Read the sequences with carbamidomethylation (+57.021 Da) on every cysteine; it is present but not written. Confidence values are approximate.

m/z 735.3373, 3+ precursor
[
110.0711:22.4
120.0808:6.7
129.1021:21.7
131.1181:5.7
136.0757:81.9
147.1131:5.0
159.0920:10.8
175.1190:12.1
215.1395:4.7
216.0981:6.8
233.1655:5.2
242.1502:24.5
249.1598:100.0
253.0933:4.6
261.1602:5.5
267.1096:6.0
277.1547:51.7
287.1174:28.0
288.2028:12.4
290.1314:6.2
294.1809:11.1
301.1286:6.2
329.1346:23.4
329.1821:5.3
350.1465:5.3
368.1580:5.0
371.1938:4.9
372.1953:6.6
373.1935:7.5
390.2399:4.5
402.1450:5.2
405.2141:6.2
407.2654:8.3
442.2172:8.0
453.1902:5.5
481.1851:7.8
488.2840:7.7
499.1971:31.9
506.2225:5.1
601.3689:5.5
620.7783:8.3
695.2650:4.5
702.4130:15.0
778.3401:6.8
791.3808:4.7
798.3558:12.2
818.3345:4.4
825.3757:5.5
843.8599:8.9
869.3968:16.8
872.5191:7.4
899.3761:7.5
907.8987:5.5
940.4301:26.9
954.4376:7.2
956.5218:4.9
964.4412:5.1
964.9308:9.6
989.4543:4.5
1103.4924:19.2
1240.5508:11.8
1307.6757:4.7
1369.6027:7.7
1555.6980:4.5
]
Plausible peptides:
- LYLQMWEHYAAGNKPDHM (prob. 0.99)
Modified residues: none; Molecular formula: C100H142N26O27S2; Monoisotopic mass: 2202.9979 Da; Matched intensity: 67%; Taxon: Homo sapiens; Precursor neutral mass: 2202.990 Da; Stretches of unproven order: L1-Y2, G12-K14, H17-M18
Ion assignments: {"imm(H)": 110.0711, "imm(Y)": 136.0757, "imm(W)": 159.0920, "int. LQ": 242.1502, "a2": 249.1598, "int. DH": 253.0933, "int. EH": 267.1096, "b2": 277.1547, "y2": 287.1174, "int. HY": 301.1286, "int. PDH": 350.1465, "int. LQM": 373.1935, "b3": 390.2399, "y3": 402.1450, "int. YLQ": 405.2141, "int. WEH": 453.1902, "y4-H2O": 481.1851, "y4": 499.1971, "y11²⁺": 620.7783, "y13²⁺": 778.3401, "y7": 798.3558, "y14²⁺": 843.8599, "y8": 869.3968, "y15-NH3²⁺": 899.3761, "y15²⁺": 907.8987, "y9": 940.4301, "y10": 1103.4924, "y11": 1240.5508, "y12": 1369.6027}

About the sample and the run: Sampled organism(s): Homo sapiens. Sample details: clinical group: histologically normal; time: adult; material: frontal cortex; extract: basic reversed-phase peptide fractionation; method: basic reversed-phase fractionation, LTQ Orbitrap Elite; fraction: 04. Spectra were acquired by HCD fragmentation.